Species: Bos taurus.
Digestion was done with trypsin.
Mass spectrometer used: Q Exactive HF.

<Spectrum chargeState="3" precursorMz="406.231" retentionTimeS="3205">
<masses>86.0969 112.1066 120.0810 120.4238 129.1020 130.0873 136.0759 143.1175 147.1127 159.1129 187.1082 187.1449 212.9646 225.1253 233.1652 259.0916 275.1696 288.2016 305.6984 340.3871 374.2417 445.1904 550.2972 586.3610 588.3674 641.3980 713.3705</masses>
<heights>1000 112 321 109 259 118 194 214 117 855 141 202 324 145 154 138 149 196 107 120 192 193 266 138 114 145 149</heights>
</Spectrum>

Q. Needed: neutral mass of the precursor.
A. 1215.671 Da = 3 × (m/z − 1.00728).

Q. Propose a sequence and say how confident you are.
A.
  SVEEIATLVQK, probability 0.99

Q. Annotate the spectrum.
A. 86.0969 -> imm. L/I, 129.1020 -> y1-H2O, 130.0873 -> y1-NH3, 147.1127 -> y1, 159.1129 -> a2, 187.1082 -> b2, 259.0916 -> internal-EE, 275.1696 -> y2, 374.2417 -> y3, 445.1904 -> b4, 588.3674 -> y5, 641.3980 -> y6-H2O